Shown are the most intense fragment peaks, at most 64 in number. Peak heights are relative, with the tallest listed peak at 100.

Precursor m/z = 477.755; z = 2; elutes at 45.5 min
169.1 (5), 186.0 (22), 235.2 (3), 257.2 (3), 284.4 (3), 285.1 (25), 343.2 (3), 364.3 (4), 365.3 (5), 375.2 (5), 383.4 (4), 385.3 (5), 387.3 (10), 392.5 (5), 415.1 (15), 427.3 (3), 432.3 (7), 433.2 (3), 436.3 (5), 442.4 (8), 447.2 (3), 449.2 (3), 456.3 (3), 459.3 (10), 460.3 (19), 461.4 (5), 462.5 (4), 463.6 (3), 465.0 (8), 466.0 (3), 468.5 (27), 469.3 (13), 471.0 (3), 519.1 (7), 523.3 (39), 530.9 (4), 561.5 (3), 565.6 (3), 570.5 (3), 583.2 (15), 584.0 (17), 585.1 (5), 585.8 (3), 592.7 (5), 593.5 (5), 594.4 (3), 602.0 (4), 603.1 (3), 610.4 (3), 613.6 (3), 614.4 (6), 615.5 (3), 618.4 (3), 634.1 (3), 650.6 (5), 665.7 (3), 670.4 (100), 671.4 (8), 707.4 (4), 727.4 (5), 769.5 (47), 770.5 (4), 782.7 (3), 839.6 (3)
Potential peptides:
1) ANVFSAFAK | 99%
Mods: none
Share of listed intensity explained: 50%
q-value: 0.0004
Observed mass: 953.495 Da
Ion assignments:
* 365.3 = y3+
* 436.3 = y4+
* 523.3 = y5+
* 670.4 = y6+
* 769.5 = y7+
* 186.0 = b2+
* 285.1 = b3+
* 432.3 = b4+
* 169.1 = b2-NH3+
* 415.1 = b4-NH3+
* 257.2 = a3+
* 671.4 = y6+ isotope
* 770.5 = y7+ isotope

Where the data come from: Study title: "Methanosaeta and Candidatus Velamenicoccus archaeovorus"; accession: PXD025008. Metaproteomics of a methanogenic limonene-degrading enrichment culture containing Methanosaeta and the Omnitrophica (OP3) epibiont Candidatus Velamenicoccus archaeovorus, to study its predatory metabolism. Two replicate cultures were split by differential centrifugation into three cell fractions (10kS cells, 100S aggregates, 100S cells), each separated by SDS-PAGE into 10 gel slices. Conditions of this sample: run type: fraction series; organism: Methanosaeta and Candidatus Velamenicoccus archaeovorus (enrichment culture); material: cells; medium: methanogenic medium with limonene as carbon source; fraction: gel slice 10. The digest was prepared with trypsin. Peptides were fragmented with CID and the spectra were recorded on LTQ Orbitrap Velos. Fragment m/z values are accurate only to about 0.5.